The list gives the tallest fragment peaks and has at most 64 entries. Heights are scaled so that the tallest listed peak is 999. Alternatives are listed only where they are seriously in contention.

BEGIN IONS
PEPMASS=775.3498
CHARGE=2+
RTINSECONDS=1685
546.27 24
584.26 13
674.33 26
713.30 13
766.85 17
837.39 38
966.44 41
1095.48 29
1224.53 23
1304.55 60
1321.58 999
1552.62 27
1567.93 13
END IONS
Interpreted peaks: [(546.27, "y4"), (584.26, "b5"), (674.33, "y5"), (713.30, "b6"), (837.39, "y6"), (966.44, "y7"), (1095.48, "y8"), (1224.53, "y9"), (1304.55, "y10-NH3"), (1321.58, "y10")]
Likeliest peptide: DIPEEEYQAWNR (prob. 99%)
Mods: none
Calculated monoisotopic mass: 1548.6845 Da
Precursor error: +0.4 ppm
Protein match: Phospholipid-transporting ATPase (PDIGIT_LOCUS1489, A0A9W4U3B6)
Position in protein: 865-876
Measured neutral mass: 1548.685 Da

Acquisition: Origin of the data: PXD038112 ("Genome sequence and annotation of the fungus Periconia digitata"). The sample was obtained from Periconia digitata. Recorded for this sample: strain: Y3 (CNCM I-4278); material: mycelium. Proteolysis was carried out with trypsin. Source instrument: timsTOF Pro.